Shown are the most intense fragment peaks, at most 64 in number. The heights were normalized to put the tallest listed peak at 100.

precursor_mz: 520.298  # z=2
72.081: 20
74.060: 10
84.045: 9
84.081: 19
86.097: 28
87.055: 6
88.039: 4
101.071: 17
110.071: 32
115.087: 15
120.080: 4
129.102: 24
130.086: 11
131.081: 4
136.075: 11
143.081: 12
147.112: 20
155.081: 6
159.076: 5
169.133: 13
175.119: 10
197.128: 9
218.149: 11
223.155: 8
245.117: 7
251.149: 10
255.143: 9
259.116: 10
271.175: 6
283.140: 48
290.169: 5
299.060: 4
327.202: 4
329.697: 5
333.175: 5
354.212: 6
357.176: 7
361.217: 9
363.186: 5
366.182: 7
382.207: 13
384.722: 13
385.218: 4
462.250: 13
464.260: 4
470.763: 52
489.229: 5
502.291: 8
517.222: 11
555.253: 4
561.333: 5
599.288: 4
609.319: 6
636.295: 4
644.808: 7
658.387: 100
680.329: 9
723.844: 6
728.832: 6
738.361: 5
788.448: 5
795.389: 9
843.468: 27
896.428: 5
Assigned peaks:
ion	m/z
y1	175.119
y3	361.217
y5	561.333
y6	658.387
y6++	329.697
y8	843.468
y9++	470.763
b2	197.128
b4	382.207
y7-H2O++	384.722
y7-NH3++	385.218
y9-NH3++	462.250
a2	169.133
a4	354.212
internal-PGQ	283.140
imm V	72.081
imm T	74.060
imm Q-NH3	84.045
imm Q	101.071
Suggested sequence: VPGQPTVSVR
Probability: 99%
Elemental formula: C45H78N14O14; Theoretical neutral mass: 1038.5822 Da; Measured neutral mass: 1038.581 Da; Order not shown by the fragments: G3-Q4, T6-V7, S8-V9

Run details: The sample originates from Maribacter sp. MAR_2009_72. Recorded for this sample: strain: MAR_2009_72 (DSM 29384); material: cells; medium: HaHa_100V with 0.3 g/L casamino acids; treatment: galactose; dose: 2 g/L; time: harvest at OD600 0.25. Digest: trypsin. Which instrument and fragmentation? Q Exactive HF and HCD.